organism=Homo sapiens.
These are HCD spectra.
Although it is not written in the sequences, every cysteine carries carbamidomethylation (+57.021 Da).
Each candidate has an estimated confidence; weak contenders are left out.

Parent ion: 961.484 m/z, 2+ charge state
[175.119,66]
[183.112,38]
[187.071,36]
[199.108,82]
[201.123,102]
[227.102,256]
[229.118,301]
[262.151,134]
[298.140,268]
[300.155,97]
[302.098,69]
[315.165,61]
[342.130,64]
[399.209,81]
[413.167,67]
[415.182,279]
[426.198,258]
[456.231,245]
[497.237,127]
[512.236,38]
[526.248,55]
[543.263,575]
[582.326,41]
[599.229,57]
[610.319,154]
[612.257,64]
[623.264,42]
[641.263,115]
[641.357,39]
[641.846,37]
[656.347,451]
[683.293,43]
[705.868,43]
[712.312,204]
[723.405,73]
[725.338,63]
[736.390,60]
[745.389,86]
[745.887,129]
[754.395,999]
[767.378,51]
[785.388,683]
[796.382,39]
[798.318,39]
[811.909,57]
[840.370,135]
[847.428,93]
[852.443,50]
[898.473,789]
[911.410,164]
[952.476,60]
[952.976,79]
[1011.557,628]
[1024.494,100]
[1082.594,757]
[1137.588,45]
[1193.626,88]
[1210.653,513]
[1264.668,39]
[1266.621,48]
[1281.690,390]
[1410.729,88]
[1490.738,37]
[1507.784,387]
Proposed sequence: LDADPEAQALLEISGHSR [high, 99%]
Mods: none
Calculated monoisotopic mass: 1920.9541 Da
Matched intensity: 92%
Backbone bonds with an ion: 16 of 17
Species: Homo sapiens
Precursor neutral mass: 1920.953 Da
Stretches of unproven order: L1-D2
Interpreted peaks: 175.12: y1, 187.07: internal DA, 199.11: internal PE-CO, 201.12: a2, 227.10: internal PE, 229.12: b2, 262.15: y2, 298.14: internal PEA, 300.16: b3, 302.10: internal DAD, 342.13: internal DPE, 399.21: y3, 413.17: internal ADPE, 415.18: b4, 426.20: internal PEAQ, 456.23: y4, 497.24: internal PEAQA, 512.24: b5, 543.26: y5, 610.32: internal PEAQAL, 623.26: b6-H2O, 656.35: y6, 705.87: y13++, 712.31: b7, 745.39: y14-H2O++, 745.89: y14-NH3++, 754.40: y14++, 767.38: y7-H2O, 785.39: y7, 811.91: y15++, 840.37: b8, 847.43: y16++, 898.47: y8, 911.41: b9, 952.48: precursor-H2O++, 952.98: precursor-NH3++, 1011.56: y9, 1024.49: b10, 1082.59: y10, 1193.63: y11-NH3, 1210.65: y11, 1264.67: y12-NH3, 1266.62: b12, 1281.69: y12, 1410.73: y13, 1507.78: y14